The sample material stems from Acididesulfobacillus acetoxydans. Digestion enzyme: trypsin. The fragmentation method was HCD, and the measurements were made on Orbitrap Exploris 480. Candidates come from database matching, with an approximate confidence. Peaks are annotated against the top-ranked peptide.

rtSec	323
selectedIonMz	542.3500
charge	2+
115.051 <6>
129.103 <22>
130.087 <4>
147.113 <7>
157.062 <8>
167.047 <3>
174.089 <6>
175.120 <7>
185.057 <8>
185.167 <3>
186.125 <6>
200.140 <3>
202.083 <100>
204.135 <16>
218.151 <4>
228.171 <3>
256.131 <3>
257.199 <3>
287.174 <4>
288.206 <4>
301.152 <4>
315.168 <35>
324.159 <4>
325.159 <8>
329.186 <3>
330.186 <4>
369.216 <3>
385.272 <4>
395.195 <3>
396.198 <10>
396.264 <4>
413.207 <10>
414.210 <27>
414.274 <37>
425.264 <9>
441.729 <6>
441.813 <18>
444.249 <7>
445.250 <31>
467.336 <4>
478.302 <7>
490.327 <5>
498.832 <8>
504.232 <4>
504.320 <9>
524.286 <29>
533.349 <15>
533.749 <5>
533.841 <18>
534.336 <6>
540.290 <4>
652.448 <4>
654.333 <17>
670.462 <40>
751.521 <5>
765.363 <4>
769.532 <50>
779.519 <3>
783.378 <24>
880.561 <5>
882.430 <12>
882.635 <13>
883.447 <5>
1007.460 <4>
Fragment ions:
147.113: y1+
204.135: y2+
414.274: y4+
670.462: y6+
769.532: y7+
385.272: y7++
441.813: y8++
498.832: y9++
202.083: b2+
315.168: b3+
880.561: b8+
129.103: y1-H2O+
130.087: y1-NH3+
186.125: y2-H2O+
396.264: y4-H2O+
490.327: y9-NH3++
185.057: b2-NH3+
174.089: a2+
287.174: a3+
533.349: precursor-H2O++
533.841: precursor-NH3++
228.171: int. VK
257.199: int. KK
467.336: int. KKPL
Call: SNIVKKPLGK, probability 99%
Calculated mass: 1082.6812 Da; Precursor mass error: +3.9 ppm; Bonds covered: 7 of 9; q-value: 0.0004; Protein: FmdE, Molybdenum formylmethanofuran dehydrogenase operon protein (DEACI_1467, A0A8S0XBR2); Residues: 84-93; Species: Acididesulfobacillus acetoxydans
Probably co-isolated: SNVENDHIR, 2+, precursor 542.27. Ions: y1+ 175.120, y2+ 288.206, b3+ 301.152, y3+ 425.264, y4+ 540.290, y5+ 654.333, y6+ 783.378